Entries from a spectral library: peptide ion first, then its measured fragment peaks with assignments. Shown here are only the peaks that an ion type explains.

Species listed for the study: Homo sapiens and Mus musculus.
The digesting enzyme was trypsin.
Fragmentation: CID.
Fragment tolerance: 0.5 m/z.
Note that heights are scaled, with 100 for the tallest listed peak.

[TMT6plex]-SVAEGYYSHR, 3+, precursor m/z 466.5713
836.5, 36% b6
725.4, 9% y5
674.5, 5% b5 13C
673.5, 85% b5
616.3, 37% b4
598.3, 5% b4-H2O
563.3, 8% y4 13C
562.2, 100% y4
500.2, 13% b7^2+
487.2, 13% b3
460.6, 44% parent-H2O^3+
456.3, 12% y7^2+
447.3, 31% y7-H2O^2+
418.9, 5% b6^2+
416.2, 16% b2
400.3, 6% y3 13C
399.3, 55% y3
391.7, 65% y6^2+
363.0, 9% y5^2+
312.2, 15% y2
281.6, 27% y4^2+
156.5, 11% y2^2+
136.1, 10% immonium Y
ID confidence: high, 99%